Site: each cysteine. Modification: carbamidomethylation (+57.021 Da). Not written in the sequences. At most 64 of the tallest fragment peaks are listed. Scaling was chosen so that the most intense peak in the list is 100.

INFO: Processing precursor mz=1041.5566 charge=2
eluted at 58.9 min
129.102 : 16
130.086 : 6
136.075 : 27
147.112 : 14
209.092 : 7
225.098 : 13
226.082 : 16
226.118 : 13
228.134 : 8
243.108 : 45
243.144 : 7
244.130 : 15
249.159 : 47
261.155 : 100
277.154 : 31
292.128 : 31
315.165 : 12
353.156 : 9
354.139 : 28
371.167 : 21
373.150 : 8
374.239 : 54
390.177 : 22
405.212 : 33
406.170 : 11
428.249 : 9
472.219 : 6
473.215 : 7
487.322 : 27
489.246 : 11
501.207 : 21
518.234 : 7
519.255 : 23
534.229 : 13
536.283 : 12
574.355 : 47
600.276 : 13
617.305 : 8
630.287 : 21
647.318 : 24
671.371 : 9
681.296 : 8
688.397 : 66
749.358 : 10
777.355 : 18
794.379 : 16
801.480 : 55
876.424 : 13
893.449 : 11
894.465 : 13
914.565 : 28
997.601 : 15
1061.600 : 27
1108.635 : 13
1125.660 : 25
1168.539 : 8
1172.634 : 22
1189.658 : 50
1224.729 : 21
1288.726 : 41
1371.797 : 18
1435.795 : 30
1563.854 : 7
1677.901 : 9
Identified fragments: y1-H2O at 129.102 | y1-NH3 at 130.086 | Imm-Y at 136.075 | y1 at 147.112 | int(VQ) at 228.134 | int(QN) at 243.108 | y2-H2O at 243.144 | y2-NH3 at 244.130 | a2 at 249.159 | y2 at 261.155 | b2 at 277.154 | int(YQ) at 292.128 | int(LNS) at 315.165 | int(QNQ) at 371.167 | y3 at 374.239 | int(NQF) at 390.177 | b3 at 405.212 | int(YQN) at 406.170 | int(ILNS) at 428.249 | y4 at 487.322 | int(NQFV) at 489.246 | int(QNQF) at 518.234 | b4 at 519.255 | int(YQNQ) at 534.229 | y5 at 574.355 | b5-NH3 at 630.287 | b5 at 647.318 | y6-NH3 at 671.371 | y6 at 688.397 | b6-NH3 at 777.355 | b6 at 794.379 | y7 at 801.480 | b7-NH3 at 876.424 | b7 at 893.449 | y8 at 914.565 | y9-CH4SO at 997.601 | y9 at 1061.600 | y10-CH4SO at 1125.660 | b9 at 1168.539 | y10-NH3 at 1172.634 | y10 at 1189.658 | y11-CH4SO at 1224.729 | y11 at 1288.726 | y12-CH4SO at 1371.797 | y12 at 1435.795 | y13 at 1563.854 | y14 at 1677.901
Best match: IYQNQFVQM(ox)ILNSLINK, near certain, 99%
Modifications: oxidation on M9 | Formula: C94H152N24O27S | Theoretical neutral mass: 2081.0979 Da | Bond coverage: 15 of 16 | Source protein: Platelet glycoprotein 4 (CD36, P16671) | Protein's organism: Homo sapiens | Observed mass: 2081.099 Da | Stretches of unproven order: I1-Y2

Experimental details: Sample: Homo sapiens. Dissociation method: HCD.